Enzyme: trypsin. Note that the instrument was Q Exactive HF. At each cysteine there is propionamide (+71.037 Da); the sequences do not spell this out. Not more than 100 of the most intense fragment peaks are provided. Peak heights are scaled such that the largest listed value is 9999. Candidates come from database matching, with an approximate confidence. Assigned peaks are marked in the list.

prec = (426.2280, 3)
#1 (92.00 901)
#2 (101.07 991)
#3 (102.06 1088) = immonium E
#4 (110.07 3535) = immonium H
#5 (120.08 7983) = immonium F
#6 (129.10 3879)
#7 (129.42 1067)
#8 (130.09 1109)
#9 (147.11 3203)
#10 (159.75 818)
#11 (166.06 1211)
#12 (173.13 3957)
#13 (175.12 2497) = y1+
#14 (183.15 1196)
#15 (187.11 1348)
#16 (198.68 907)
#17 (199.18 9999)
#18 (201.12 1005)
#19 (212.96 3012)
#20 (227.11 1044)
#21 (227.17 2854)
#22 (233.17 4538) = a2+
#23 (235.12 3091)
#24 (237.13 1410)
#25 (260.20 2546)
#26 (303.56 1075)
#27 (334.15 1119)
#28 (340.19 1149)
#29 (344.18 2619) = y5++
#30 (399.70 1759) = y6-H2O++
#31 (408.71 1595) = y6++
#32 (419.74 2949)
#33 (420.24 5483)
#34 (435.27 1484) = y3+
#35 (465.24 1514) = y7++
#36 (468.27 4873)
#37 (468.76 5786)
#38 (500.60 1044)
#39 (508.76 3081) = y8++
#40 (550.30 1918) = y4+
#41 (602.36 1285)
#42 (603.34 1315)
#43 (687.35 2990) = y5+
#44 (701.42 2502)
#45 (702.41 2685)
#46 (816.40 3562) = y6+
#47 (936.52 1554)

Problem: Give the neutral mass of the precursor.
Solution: 1275.662 Da, found by subtracting 1.00728 from the m/z and multiplying the difference by 3.

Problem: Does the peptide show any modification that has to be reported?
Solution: No, none.

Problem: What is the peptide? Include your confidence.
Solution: IFSLEHDIFR (almost certain, 99%)

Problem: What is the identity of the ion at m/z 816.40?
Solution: Identity of m/z 816.40: y6+ - the last 6 residues (EHDIFR), charge 1+.

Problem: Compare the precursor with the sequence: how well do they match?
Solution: Computed m/z 426.2277, giving +0.8 ppm error.